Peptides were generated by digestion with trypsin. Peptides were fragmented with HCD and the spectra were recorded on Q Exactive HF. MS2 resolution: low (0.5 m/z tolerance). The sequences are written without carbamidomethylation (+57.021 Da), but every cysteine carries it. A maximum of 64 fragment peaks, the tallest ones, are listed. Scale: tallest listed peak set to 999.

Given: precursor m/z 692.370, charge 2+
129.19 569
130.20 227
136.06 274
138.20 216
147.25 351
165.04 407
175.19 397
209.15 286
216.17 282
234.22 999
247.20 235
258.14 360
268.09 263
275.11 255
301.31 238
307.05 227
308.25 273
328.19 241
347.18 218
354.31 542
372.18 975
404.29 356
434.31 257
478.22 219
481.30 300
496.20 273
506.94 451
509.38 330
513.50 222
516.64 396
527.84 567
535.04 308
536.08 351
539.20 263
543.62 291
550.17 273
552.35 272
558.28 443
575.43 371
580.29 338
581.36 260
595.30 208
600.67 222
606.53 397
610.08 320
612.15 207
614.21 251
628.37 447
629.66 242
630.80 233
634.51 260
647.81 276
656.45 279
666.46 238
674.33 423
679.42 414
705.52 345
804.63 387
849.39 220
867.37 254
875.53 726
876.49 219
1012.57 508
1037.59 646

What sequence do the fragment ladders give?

The uncharged mass of the precursor at m/z 692.370 (2+) is 1382.725 Da.

For the y series, read from the C-terminus and start from water plus a proton (19.018):
y1 147.25: +128.23 = K/Q
y2 234.22: +86.97 = S
y3 347.18: +112.96 = L/I
y4 404.29: +57.11 = G
y? 705.52: +301.23 = perhaps D + W (order unknown)
y? 804.63: +99.11 = V
y? 875.53: +70.90 = A
y? 1012.57: +137.04 = H
MH+ - last y ion: 371.16 = residues not identified by this step

The b series goes from the N-terminus, and its starting value is a proton (1.007):
b? 372.18: +371.17 = residues not identified by this step
b? 509.38: +137.20 = H
b? 580.29: +70.91 = A
b? 679.42: +99.13 = V
b? 867.37: +187.95 = perhaps G + M, or S + T (order unknown)
b? 1037.59: +170.22 = perhaps A + V, or G + L/I (order unknown)
Difference between MH+ less water and the last b ion: 328.13 = residues not identified by this step

From b 867.37, y 404.29 and the neutral mass: 113.08 = L/I

Partial sequence: (371.17 Da)HAV(187.95 Da)LGLS(K/Q). Each L may be isoleucine.

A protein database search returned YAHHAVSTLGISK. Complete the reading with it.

YAH accounts for the 371.17 gap (calc. 371.159).
ST accounts for the 187.95 gap (calc. 188.080).
Peptide mass: 1382.731 Da (calculated).

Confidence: 99%
Peak identities: 147.25 -> y1; 234.22 -> y2; 347.18 -> y3; 404.29 -> y4; 705.52 -> y7; 804.63 -> y8; 875.53 -> y9; 1012.57 -> y10; 506.94 -> y10^2; 575.43 -> y11^2; 372.18 -> b3; 509.38 -> b4; 580.29 -> b5; 679.42 -> b6; 867.37 -> b8; 434.31 -> b8^2; 1037.59 -> b10; 129.19 -> y1-18; 216.17 -> y2-18; 354.31 -> b3-18; 849.39 -> b8-18; 481.30 -> a4; 552.35 -> a5; 876.49 -> y9+i